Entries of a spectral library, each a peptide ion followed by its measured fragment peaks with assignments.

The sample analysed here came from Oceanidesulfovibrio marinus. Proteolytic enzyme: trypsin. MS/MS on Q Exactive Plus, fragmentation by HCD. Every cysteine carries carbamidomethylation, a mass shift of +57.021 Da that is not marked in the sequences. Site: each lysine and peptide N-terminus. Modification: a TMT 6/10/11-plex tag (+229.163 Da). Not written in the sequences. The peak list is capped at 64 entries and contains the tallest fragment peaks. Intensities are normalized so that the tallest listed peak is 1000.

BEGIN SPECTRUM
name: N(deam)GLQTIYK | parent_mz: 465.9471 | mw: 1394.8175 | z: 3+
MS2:
  539.338;1000 y2
  376.275;481 y1
  252.097;313
  515.302;294 b3
  323.171;239
  248.180;224
  726.397;215 b5-H2O
  230.170;214 tag ion
  643.360;212 b4
  136.076;204 Imm-Y
  351.166;189
  225.196;157
  345.196;151 b1
  744.408;151 b5
  574.857;129
  363.702;122
  112.112;118
  402.217;118 b2
  677.365;104
  110.071;104
  101.071;99 Imm-Q
  406.247;86
  652.422;83 y3
  487.308;82 a3
  187.144;77
  447.312;71
  363.023;71
  731.430;70
  532.328;70
  120.081;70
  167.081;68
  619.881;66
  175.119;63
  619.380;59
  361.025;58
  212.103;54
  433.084;51
  397.733;49
  753.470;47 y4
  195.076;46
  489.359;45
  562.340;43
  464.270;42
  201.123;40
  660.398;38
  538.336;37
  286.701;37
  322.184;37
  273.134;35
  185.115;35
  523.344;35
  459.573;35
  700.377;34
  716.414;34 a5
  459.237;33
  270.172;32 y2^2
  545.340;32
  372.708;30
  169.133;30
  246.156;29
  102.055;28
  714.397;26
  454.267;26
  253.190;25
END SPECTRUM
Certainty: 99%

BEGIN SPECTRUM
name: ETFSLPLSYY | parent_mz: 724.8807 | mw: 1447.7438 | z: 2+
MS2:
  136.076;1000 Imm-Y
  807.445;682 b5
  280.165;488 int SLP-H2O
  694.361;336 b4
  223.108;308 int SY-CO
  226.118;279
  735.423;253
  789.435;176 b5-H2O
  211.144;173 int LP
  183.149;171 int LP-CO
  345.144;161 y2
  298.176;160 int SLP
  251.102;142 int SY
  1086.604;133 b8-H2O
  676.352;121 b4-H2O
  779.450;114 a5
  120.081;104 Imm-F
  960.535;102
  182.081;101 y1
  230.170;95 tag ion
  376.275;89
  115.087;88
  664.388;83
  607.328;73 b3
  1017.581;72 b7
  359.211;71 b1
  433.296;61
  159.092;59
  717.413;58
  339.202;52
  601.298;48
  395.221;48
  1173.616;48
  642.311;47 y5
  452.752;46
  707.373;45
  1104.613;45 b8
  904.499;43 b6
  460.260;40 b2
  660.396;39
  102.055;39 Imm-E
  299.061;38
  415.233;33
  646.377;33
  175.119;33
  384.210;32
  376.186;32
  563.341;31
  119.049;31
  433.245;29
  1015.548;28
  761.439;27
  989.591;27 a7
  666.367;26 a4
  443.226;26
  311.207;26
  284.139;25
  165.054;25
  715.413;25
  473.329;25
  443.747;25
  359.028;25
  201.123;25 int SL
  806.440;25
END SPECTRUM
Certainty: 99%

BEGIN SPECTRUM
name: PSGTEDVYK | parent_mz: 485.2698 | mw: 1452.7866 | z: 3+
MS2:
  539.338;1000 y2
  376.274;895 y1
  816.392;700 b6
  463.627;505
  136.075;489 Imm-Y
  371.229;398
  230.170;387 tag ion
  248.180;357
  462.958;343
  293.183;330
  428.272;313
  427.771;312
  504.333;294
  453.771;285
  110.071;219
  442.270;175
  370.728;175
  572.324;148 b4
  102.055;148 Imm-E
  175.119;139
  701.362;129 b5
  441.769;123
  187.107;111
  247.196;108
  676.385;105
  458.281;99
  338.696;97
  554.313;93 b4-H2O
  427.271;91
  270.172;88 y2^2
  478.286;85
  452.769;82
  463.272;78
  471.274;78 b3
  399.693;75
  487.304;72
  385.693;70
  342.180;69
  312.176;69
  618.419;66
  363.217;64
  101.071;62
  570.329;61
  414.254;61 b2
  221.550;60
  227.065;60
  461.773;59
  245.076;57
  277.660;56
  915.461;55 b7
  638.406;51 y3
  176.159;48
  120.081;46
  377.237;46
  441.267;46
  438.921;46
  156.076;46
  753.431;44 y4
  458.720;44
  515.261;43
  104.053;42
  159.091;42
  587.341;42
  359.212;39
END SPECTRUM
Certainty: 99%

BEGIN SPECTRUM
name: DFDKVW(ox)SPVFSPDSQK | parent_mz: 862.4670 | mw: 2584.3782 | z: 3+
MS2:
  230.170;1000 tag ion
  803.445;999 y5
  376.275;903 y1
  532.312;779 b5^2
  175.119;756
  248.180;747
  591.366;693 y3
  676.866;689 b7^2
  774.927;670 b9^2
  890.478;507 y6
  607.292;503 b3
  856.465;502 parent-H2O^3
  633.350;394 b6^2
  848.460;391 b10^2
  120.081;386 Imm-F
  159.091;386 Imm-W
  1037.546;383 y7
  1214.632;357
  110.072;338
  136.075;336
  845.432;318
  891.977;317 b11^2
  482.779;316 b4^2
  840.814;307
  402.226;304 y5^2
  220.089;300
  1063.620;290 b5
  1233.664;285 y9
  518.315;280
  752.884;268 y11-H2O^2
  818.429;240
  345.196;226 b1
  844.449;222
  463.229;214
  156.077;209
  1214.127;208
  667.862;205 b7-H2O^2
  649.307;200
  990.054;196 y13^2
  883.473;182 b11-H2O^2 M+1
  617.339;176 y9^2
  197.128;175 int PV
  830.416;175
  305.160;169
  213.087;167 int PD
  158.092;166
  440.228;164
  169.133;161 int PV-CO
  1504.764;150 y11-H2O
  662.867;148
  706.395;148 y4
  725.393;147 b8^2
  998.018;144 b13^2
  760.929;143
  215.608;140
  1320.721;135
  841.444;134
  406.208;131
  882.967;130 b11-H2O^2
  716.389;124 b8-H2O^2
  447.311;123
  647.290;120
  272.102;120
  504.334;118 y2
END SPECTRUM
Certainty: 90%